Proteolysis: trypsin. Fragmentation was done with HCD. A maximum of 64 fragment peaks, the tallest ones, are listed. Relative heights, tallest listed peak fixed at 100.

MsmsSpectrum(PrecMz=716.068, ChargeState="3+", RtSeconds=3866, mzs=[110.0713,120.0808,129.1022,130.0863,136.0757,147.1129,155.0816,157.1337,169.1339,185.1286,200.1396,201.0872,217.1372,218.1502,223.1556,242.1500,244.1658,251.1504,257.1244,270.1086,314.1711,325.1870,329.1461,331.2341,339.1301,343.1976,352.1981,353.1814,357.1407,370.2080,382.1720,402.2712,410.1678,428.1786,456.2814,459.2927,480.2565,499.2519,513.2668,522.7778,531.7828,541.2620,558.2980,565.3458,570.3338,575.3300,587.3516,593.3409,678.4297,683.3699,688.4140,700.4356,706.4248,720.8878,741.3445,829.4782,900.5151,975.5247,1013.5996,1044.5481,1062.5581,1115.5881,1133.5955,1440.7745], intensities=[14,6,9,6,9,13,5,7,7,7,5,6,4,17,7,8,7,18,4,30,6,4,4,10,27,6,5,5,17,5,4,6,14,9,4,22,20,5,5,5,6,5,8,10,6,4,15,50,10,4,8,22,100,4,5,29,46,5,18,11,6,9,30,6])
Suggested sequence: HLTQILPGDSALAELQGAIAK - very high, 99%
Modifications: none
Cleavages seen: 17 of 20
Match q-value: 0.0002
Precursor neutral mass: 2145.182 Da
Stretches of unproven order: H1-L2, P7-D9
Peak labels: 110.0713 is imm. H | 129.1022 is y1-H2O | 130.0863 is y1-NH3 | 147.1129 is y1 | 155.0816 is int(PG) | 157.1337 is int(AL-CO) | 185.1286 is int(AL) | 200.1396 is y2-H2O | 201.0872 is int(AE) | 218.1502 is y2 | 223.1556 is a2 | 242.1500 is int(QI) | 251.1504 is b2 | 257.1244 is int(QGA) | 270.1086 is int(PGD) | 314.1711 is int(LAE) | 325.1870 is int(LTQ-H2O) | 331.2341 is y3 | 343.1976 is int(LTQ) | 352.1981 is b3 | 357.1407 is int(PGDS) | 370.2080 is int(LQGA) | 402.2712 is y4 | 428.1786 is int(PGDSA) | 456.2814 is int(LTQI) | 459.2927 is y5 | 480.2565 is b4 | 522.7778 is b10-H2O++ | 531.7828 is b10++ | 541.2620 is int(PGDSAL) | 558.2980 is b11-H2O++ | 565.3458 is a5 | 575.3300 is b5-H2O | 587.3516 is y6 | 593.3409 is b5 | 678.4297 is a6 | 688.4140 is b6-H2O | 700.4356 is y7 | 706.4248 is b6 | 720.8878 is y15++ | 829.4782 is y8 | 900.5151 is y9 | 975.5247 is b9 | 1013.5996 is y10 | 1044.5481 is b10-H2O | 1062.5581 is b10 | 1115.5881 is b11-H2O | 1133.5955 is b11 | 1440.7745 is y15